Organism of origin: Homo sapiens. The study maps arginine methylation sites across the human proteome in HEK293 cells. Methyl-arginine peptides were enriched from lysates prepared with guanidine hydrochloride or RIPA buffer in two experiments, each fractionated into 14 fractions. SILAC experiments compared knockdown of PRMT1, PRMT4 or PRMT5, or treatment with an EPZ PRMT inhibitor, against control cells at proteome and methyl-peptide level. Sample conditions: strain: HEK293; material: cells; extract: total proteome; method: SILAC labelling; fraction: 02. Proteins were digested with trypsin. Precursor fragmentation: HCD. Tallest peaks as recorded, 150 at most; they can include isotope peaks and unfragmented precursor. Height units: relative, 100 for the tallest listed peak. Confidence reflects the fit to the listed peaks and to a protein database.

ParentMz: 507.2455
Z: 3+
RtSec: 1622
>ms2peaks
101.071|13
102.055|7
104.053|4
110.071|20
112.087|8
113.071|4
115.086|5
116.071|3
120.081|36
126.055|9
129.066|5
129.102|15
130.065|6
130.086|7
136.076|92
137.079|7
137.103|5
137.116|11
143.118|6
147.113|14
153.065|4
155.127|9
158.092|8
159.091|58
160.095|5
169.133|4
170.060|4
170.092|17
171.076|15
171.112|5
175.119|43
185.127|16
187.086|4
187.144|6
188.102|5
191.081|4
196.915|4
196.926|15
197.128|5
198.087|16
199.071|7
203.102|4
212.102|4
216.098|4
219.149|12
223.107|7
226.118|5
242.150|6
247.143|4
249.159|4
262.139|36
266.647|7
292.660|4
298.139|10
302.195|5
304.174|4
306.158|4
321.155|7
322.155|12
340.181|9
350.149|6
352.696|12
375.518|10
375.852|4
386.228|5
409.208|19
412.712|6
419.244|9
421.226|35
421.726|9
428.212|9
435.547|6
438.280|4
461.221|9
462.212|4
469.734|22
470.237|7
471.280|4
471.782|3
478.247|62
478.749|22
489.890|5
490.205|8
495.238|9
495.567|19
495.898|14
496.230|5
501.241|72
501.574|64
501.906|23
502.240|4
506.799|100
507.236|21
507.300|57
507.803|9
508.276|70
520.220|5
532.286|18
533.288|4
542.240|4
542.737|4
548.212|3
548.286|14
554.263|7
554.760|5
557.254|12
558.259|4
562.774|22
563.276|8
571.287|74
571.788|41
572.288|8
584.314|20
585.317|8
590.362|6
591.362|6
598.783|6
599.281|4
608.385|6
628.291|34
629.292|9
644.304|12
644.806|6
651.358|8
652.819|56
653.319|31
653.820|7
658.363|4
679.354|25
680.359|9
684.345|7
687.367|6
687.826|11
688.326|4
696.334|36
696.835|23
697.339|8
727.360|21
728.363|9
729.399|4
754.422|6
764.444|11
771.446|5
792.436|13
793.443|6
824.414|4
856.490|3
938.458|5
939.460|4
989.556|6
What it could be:
* QSYWNHRELMR, 0.99
Mods: none; Calculated monoisotopic mass: 1518.7150 Da; Precursor mass error: -0.2 ppm; Matched intensity: 51%; Bond coverage: 10 of 10; Protein match: Chromodomain-helicase-DNA-binding protein 4 (CHD4, Q14839); Position in protein: 669-679; Neutral mass: 1518.715 Da; Order not fixed by the main ion series: none
Annotated peaks: [(101.071, "a1+"), (102.055, "imm(E)"), (104.053, "imm(M)"), (110.071, "imm(H)"), (112.087, "imm(R-NH3)"), (136.076, "imm(Y)"), (137.079, "imm(Y) iso1"), (158.092, "y1-NH3+"), (159.091, "imm(W)"), (160.095, "imm(W) iso1"), (175.119, "y1+"), (188.102, "a2+"), (198.087, "b2-H2O+"), (199.071, "b2-NH3+"), (216.098, "b2+"), (306.158, "y2+"), (322.155, "int YW-CO"), (350.149, "int YW"), (352.696, "y5++"), (412.712, "y6-NH3++"), (419.244, "y3+"), (421.226, "y6++"), (421.726, "y6++ iso1"), (435.547, "y9+++"), (469.734, "y7-NH3++"), (470.237, "y7-NH3++ iso1"), (478.247, "y7++"), (478.749, "y7++ iso1"), (501.241, "parent-H2O+++"), (501.574, "parent-H2O+++ iso1"), (501.906, "parent-H2O+++ iso2"), (502.240, "parent-H2O+++ iso3"), (542.240, "b8-H2O++"), (542.737, "b8-H2O++ iso1"), (548.212, "b4-NH3+"), (548.286, "y4+"), (562.774, "y8-NH3++"), (563.276, "y8-NH3++ iso1"), (571.287, "y8++"), (571.788, "y8++ iso1"), (572.288, "y8++ iso2"), (598.783, "b9-H2O++"), (599.281, "b9-H2O++ iso1"), (644.304, "y9-NH3++"), (644.806, "y9-NH3++ iso1"), (652.819, "y9++"), (653.319, "y9++ iso1"), (653.820, "y9++ iso2"), (687.367, "y5-NH3+"), (687.826, "y10-NH3++"), (688.326, "y10-NH3++ iso1"), (696.334, "y10++"), (696.835, "y10++ iso1"), (697.339, "y10++ iso2"), (824.414, "y6-NH3+"), (938.458, "y7-NH3+"), (939.460, "y7-NH3+ iso1")]